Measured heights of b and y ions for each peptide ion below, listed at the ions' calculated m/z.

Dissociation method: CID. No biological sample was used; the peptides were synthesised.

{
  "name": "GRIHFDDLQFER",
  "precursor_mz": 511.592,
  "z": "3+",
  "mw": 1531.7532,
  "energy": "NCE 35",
  "peakList": [[175.119, 69, "y1"], [214.130, 34, "b2"], [232.640, 172, "b4++"], [304.162, 69, "y2"], [306.174, 138, "b5++"], [327.214, 69, "b3"], [346.690, 34, "y5++"], [363.688, 448, "b6++"], [404.203, 34, "y6++"], [421.201, 999, "b7++"], [451.230, 620, "y3"], [461.717, 103, "y7++"], [464.273, 861, "b4"], [477.743, 344, "b8++"], [535.251, 69, "y8++"], [541.773, 413, "b9++"], [579.289, 586, "y4"], [603.781, 34, "y9++"], [615.307, 69, "b10++"], [679.828, 69, "b11++"], [692.373, 276, "y5"], [726.368, 69, "b6"], [807.400, 241, "y6"], [841.395, 138, "b7"], [922.427, 207, "y7"], [954.479, 69, "b8"], [1069.495, 34, "y8"]]
}

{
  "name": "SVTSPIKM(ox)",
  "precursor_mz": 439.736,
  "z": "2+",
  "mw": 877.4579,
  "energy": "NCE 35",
  "peakList": [[166.053, 40, "y1"], [187.108, 290, "b2"], [252.646, 20, "y4++"], [288.155, 110, "b3"], [294.148, 50, "y2"], [346.686, 190, "y6++"], [357.213, 120, "b7++"], [375.187, 80, "b4"], [396.220, 10, "y7++"], [407.232, 20, "y3"], [472.240, 20, "b5"], [504.285, 290, "y4"], [585.324, 50, "b6"], [591.317, 210, "y5"], [692.365, 999, "y6"], [713.419, 100, "b7"]]
}

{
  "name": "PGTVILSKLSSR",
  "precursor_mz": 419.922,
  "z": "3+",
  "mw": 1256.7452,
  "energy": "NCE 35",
  "peakList": [[155.081, 60, "b2"], [175.119, 20, "y1"], [231.637, 40, "y4++"], [256.129, 40, "b3"], [262.151, 40, "y2"], [295.685, 60, "y5++"], [339.201, 130, "y6++"], [349.183, 270, "y3"], [355.198, 80, "b4"], [395.743, 120, "y7++"], [398.750, 20, "b8++"], [452.285, 210, "y8++"], [455.292, 20, "b9++"], [462.267, 519, "y4"], [468.282, 140, "b5"], [498.808, 10, "b10++"], [501.819, 180, "y9++"], [552.343, 360, "y10++"], [581.366, 999, "b6"], [590.362, 80, "y5"], [668.398, 30, "b7"], [677.394, 140, "y6"], [790.478, 50, "y7"], [796.493, 30, "b8"], [903.562, 10, "y8"]]
}

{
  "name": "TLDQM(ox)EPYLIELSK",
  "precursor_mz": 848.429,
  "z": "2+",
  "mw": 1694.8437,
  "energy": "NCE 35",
  "peakList": [[330.166, 30, "b3"], [347.229, 110, "y3"], [458.225, 120, "b4"], [476.271, 460, "y4"], [589.356, 250, "y5"], [605.260, 80, "b5"], [619.820, 60, "y10++"], [683.850, 190, "y11++"], [702.440, 140, "y6"], [734.303, 150, "b6"], [741.363, 490, "y12++"], [797.905, 40, "y13++"], [831.355, 10, "b7"], [865.503, 30, "y7"], [962.556, 999, "y8"], [994.419, 50, "b8"], [1091.598, 559, "y9"], [1107.503, 110, "b9"], [1220.587, 270, "b10"], [1238.634, 320, "y10"], [1349.629, 100, "b11"], [1366.692, 30, "y11"], [1462.713, 70, "b12"], [1481.719, 100, "y12"], [1549.745, 20, "b13"]]
}

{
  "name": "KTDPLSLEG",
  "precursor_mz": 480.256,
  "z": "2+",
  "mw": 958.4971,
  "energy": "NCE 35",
  "peakList": [[205.082, 80, "y2"], [230.150, 20, "b2"], [318.166, 70, "y3"], [345.177, 100, "b3"], [378.219, 40, "b7++"], [405.198, 100, "y4"], [442.740, 999, "b8++"], [555.314, 210, "b5"], [615.335, 80, "y6"], [642.346, 140, "b6"], [730.362, 20, "y7"], [755.430, 330, "b7"], [884.472, 20, "b8"]]
}

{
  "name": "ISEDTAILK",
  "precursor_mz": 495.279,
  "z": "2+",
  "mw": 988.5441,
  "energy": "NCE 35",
  "peakList": [[147.113, 20, "y1"], [201.123, 300, "b2"], [260.197, 80, "y2"], [330.166, 10, "b3"], [373.281, 30, "y3"], [438.737, 50, "y8++"], [444.318, 30, "y4"], [445.193, 40, "b4"], [545.366, 70, "y5"], [546.241, 20, "b5"], [617.278, 20, "b6"], [660.393, 210, "y6"], [730.362, 30, "b7"], [789.435, 999, "y7"], [843.446, 30, "b8"], [876.467, 599, "y8"]]
}

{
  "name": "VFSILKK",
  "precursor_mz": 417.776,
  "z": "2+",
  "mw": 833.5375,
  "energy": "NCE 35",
  "peakList": [[147.113, 40, "y1"], [247.144, 230, "b2"], [275.208, 20, "y2"], [294.708, 10, "y5++"], [334.176, 50, "b3"], [368.242, 140, "y6++"], [388.292, 70, "y3"], [447.260, 10, "b4"], [501.376, 80, "y4"], [560.344, 30, "b5"], [588.408, 999, "y5"], [688.439, 20, "b6"], [735.476, 180, "y6"]]
}

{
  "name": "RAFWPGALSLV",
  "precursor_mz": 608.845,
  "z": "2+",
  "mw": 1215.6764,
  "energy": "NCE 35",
  "peakList": [[231.170, 70, "y2"], [318.202, 46, "y3"], [375.214, 70, "b3"], [431.286, 46, "y4"], [450.248, 93, "b8++"], [493.764, 186, "b9++"], [550.306, 999, "b10++"], [559.345, 46, "y6"], [561.293, 325, "b4"], [656.398, 279, "y7"], [786.405, 116, "b7"], [842.477, 46, "y8"], [899.489, 163, "b8"], [986.521, 186, "b9"], [1099.605, 23, "b10"]]
}

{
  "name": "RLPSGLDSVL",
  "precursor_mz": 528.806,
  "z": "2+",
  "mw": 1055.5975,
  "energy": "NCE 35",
  "peakList": [[231.170, 10, "y2"], [270.192, 50, "b2"], [318.202, 20, "y3"], [370.208, 10, "b7++"], [413.725, 50, "b8++"], [433.229, 20, "y4"], [454.277, 999, "b4"], [463.259, 799, "b9++"], [511.299, 180, "b5"], [546.313, 10, "y5"], [624.383, 30, "b6"], [739.410, 20, "b7"], [787.420, 50, "y8"], [826.442, 90, "b8"], [925.510, 110, "b9"]]
}

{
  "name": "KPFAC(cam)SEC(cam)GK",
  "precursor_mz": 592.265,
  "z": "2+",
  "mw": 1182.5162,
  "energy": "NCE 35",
  "peakList": [[204.134, 40, "y2"], [226.155, 130, "b2"], [346.165, 30, "b6++"], [364.165, 240, "y3"], [370.639, 20, "y6++"], [373.223, 40, "b3"], [444.261, 70, "b4"], [479.691, 50, "y8++"], [493.208, 40, "y4"], [519.213, 10, "b9++"], [528.218, 999, "y9++"], [580.240, 110, "y5"], [604.291, 50, "b5"], [691.323, 40, "b6"], [740.270, 230, "y6"], [811.307, 509, "y7"], [820.366, 260, "b7"], [958.376, 609, "y8"], [980.396, 110, "b8"], [1037.418, 130, "b9"], [1055.428, 949, "y9"]]
}

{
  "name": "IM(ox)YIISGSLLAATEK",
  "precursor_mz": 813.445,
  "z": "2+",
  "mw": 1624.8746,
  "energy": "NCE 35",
  "peakList": [[261.127, 110, "b2"], [276.155, 40, "y2"], [373.226, 20, "y7++"], [377.203, 130, "y3"], [424.190, 370, "b3"], [445.253, 20, "y9++"], [448.240, 140, "y4"], [488.769, 20, "y10++"], [519.277, 280, "y5"], [537.274, 470, "b4"], [545.311, 20, "y11++"], [601.853, 10, "y12++"], [632.361, 290, "y6"], [650.358, 380, "b5"], [683.385, 300, "y13++"], [737.390, 230, "b6"], [745.445, 170, "y7"], [756.903, 410, "y14++"], [794.412, 190, "b7"], [832.477, 180, "y8"], [881.444, 120, "b8"], [889.499, 559, "y9"], [976.531, 999, "y10"], [994.528, 150, "b9"], [1089.615, 859, "y11"], [1107.612, 160, "b10"], [1178.649, 110, "b11"], [1202.699, 220, "y12"], [1249.686, 160, "b12"], [1350.734, 40, "b13"], [1365.762, 559, "y13"], [1479.776, 20, "b14"]]
}

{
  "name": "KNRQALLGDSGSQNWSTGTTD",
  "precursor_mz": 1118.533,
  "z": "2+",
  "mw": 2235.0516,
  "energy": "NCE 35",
  "peakList": [[399.246, 20, "b3"], [494.209, 40, "y5"], [527.305, 30, "b4"], [581.241, 60, "y6"], [598.342, 80, "b5"], [711.426, 140, "b6"], [735.376, 20, "b14++"], [767.321, 70, "y7"], [824.510, 270, "b7"], [828.416, 100, "b15++"], [871.932, 110, "b16++"], [881.364, 130, "y8"], [922.456, 190, "b17++"], [950.967, 70, "b18++"], [996.559, 999, "b9"], [997.464, 470, "y19++"], [1001.490, 150, "b19++"], [1009.422, 20, "y9"], [1052.014, 380, "b20++"], [1054.486, 250, "y20++"], [1083.591, 90, "b10"], [1096.454, 70, "y10"], [1140.612, 40, "b11"], [1153.476, 20, "y11"], [1227.644, 50, "b12"], [1240.508, 310, "y12"], [1355.535, 140, "y13"], [1412.556, 110, "y14"], [1469.745, 120, "b14"], [1525.640, 60, "y15"], [1638.724, 60, "y16"], [1655.825, 140, "b15"], [1742.857, 30, "b16"], [1993.921, 10, "y19"]]
}